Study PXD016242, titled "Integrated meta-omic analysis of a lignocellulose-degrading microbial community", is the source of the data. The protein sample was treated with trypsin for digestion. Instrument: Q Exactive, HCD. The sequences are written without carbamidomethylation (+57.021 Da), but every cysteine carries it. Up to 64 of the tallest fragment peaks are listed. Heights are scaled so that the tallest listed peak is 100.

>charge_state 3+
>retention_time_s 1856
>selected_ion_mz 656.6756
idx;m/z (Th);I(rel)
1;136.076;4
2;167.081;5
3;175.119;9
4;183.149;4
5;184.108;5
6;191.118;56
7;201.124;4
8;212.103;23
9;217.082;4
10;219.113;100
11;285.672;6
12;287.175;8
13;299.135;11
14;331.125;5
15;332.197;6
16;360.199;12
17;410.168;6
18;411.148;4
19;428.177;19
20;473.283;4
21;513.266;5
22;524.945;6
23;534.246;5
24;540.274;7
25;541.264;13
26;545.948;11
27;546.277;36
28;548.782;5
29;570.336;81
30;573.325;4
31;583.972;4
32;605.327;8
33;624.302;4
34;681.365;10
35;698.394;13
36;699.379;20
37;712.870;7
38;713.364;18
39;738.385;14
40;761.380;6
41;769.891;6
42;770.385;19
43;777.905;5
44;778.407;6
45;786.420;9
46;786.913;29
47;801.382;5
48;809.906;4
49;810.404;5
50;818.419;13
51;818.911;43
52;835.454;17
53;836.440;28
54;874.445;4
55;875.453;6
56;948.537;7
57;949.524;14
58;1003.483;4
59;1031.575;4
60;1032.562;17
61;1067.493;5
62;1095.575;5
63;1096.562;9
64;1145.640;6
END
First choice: FALPNSEIM(ox)IHQ(deam)PLGGAR
Confidence: 0.95
Mods: oxidation on M9 and deamidation on Q12; Formula: C87H138N24O26S; Precursor mass error: +5.8 ppm; Share of listed intensity explained: 79%; Bond coverage: 13 of 17; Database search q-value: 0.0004; Protein: ATP-dependent Clp protease proteolytic subunit (clpP, A3DJ10); Species: Acetivibrio thermocellus; Observed mass: 1967.005 Da
Marked peaks:
175.119: y1
184.108: int. PN-CO
191.118: a2
212.103: int. PN
217.082: int. SE
219.113: b2
285.672: y6++
299.135: int. PNS
331.125: int. NSE
332.197: b3
360.199: y4
428.177: int. PNSE
473.283: y5
540.274: y10-NH3++
541.264: int. PNSEI
546.277: y15+++
548.782: y10++
570.336: y6
573.325: y11-CH4SO++
583.972: y16+++
605.327: y11++
681.365: y13-CH4SO++
699.379: y7
713.364: y13++
738.385: y14-CH4SO++
761.380: y14-H2O++
770.385: y14++
786.913: y15-CH4SO++
809.906: y15-H2O++
810.404: y15-NH3++
818.911: y15++
836.440: y8
875.453: y16++
949.524: y9
1032.562: y10-CH4SO
1096.562: y10
1145.640: y11-CH4SO